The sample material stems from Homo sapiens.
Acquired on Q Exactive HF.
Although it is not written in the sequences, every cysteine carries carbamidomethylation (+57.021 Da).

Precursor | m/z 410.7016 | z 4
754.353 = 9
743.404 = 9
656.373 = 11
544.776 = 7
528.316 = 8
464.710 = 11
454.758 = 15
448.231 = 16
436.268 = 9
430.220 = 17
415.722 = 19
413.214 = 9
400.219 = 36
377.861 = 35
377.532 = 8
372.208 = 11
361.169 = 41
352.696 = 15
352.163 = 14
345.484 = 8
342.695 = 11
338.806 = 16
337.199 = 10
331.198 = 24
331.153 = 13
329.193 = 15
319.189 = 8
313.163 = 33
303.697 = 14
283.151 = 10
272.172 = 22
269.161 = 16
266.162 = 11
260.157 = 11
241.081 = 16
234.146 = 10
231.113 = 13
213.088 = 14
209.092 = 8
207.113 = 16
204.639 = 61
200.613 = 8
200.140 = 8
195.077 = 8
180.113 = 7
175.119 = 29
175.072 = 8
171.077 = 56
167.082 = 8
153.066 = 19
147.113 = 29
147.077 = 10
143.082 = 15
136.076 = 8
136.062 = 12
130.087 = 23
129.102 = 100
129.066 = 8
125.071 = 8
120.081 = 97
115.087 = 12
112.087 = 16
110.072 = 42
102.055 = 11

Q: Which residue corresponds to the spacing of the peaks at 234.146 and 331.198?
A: The gap comes to 97.052. The residue that fits is proline (P), residue mass 97.053.

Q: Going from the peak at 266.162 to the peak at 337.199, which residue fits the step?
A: Spacing 71.037 -> alanine (A), residue mass 71.037.

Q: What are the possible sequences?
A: HKAVEFSSGAKS[Phospho]PSK
How sure: 98%

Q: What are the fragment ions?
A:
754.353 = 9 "y7"
743.404 = 9 "y8-H3PO4"
656.373 = 11 "y7-H3PO4"
544.776 = 7 "unknown"
528.316 = 8 "y5-H3PO4"
464.710 = 11 "y9(2+)"
454.758 = 15 "unknown"
448.231 = 16 "unknown"
436.268 = 9 "b4"
430.220 = 17 "unknown"
415.722 = 19 "y9-H3PO4(2+)"
413.214 = 9 "unknown"
400.219 = 36 "unknown"
377.861 = 35 "unknown"
377.532 = 8 "unknown"
372.208 = 11 "y8-H3PO4(2+)"
361.169 = 41 "unknown"
352.696 = 15 "unknown"
352.163 = 14 "unknown"
345.484 = 8 "unknown"
342.695 = 11 "unknown"
338.806 = 16 "unknown"
337.199 = 10 "b3"
331.198 = 24 "y3"
331.153 = 13 "unknown"
329.193 = 15 "unknown"
319.189 = 8 "b3-H2O"
313.163 = 33 "unknown"
303.697 = 14 "unknown"
283.151 = 10 "unknown"
272.172 = 22 "unknown"
269.161 = 16 "unknown"
266.162 = 11 "b2"
260.157 = 11 "unknown"
241.081 = 16 "unknown"
234.146 = 10 "y2"
231.113 = 13 "unknown"
213.088 = 14 "unknown"
209.092 = 8 "unknown"
207.113 = 16 "unknown"
204.639 = 61 "unknown"
200.613 = 8 "y4-H3PO4(2+)"
200.140 = 8 "unknown"
195.077 = 8 "unknown"
180.113 = 7 "unknown"
175.119 = 29 "unknown"
175.072 = 8 "unknown"
171.077 = 56 "unknown"
167.082 = 8 "unknown"
153.066 = 19 "unknown"
147.113 = 29 "y1"
147.077 = 10 "unknown"
143.082 = 15 "unknown"
136.076 = 8 "unknown"
136.062 = 12 "unknown"
130.087 = 23 "y1-NH3"
129.102 = 100 "y1-H2O"
129.066 = 8 "unknown"
125.071 = 8 "b2-NH3(2+)"
120.081 = 97 "Imm-F"
115.087 = 12 "unknown"
112.087 = 16 "unknown"
110.072 = 42 "Imm-H"
102.055 = 11 "Imm-E"

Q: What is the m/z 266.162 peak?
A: The peak at m/z 266.162 is the ion b2, which here means the first 2 residues (HK), charge 1+.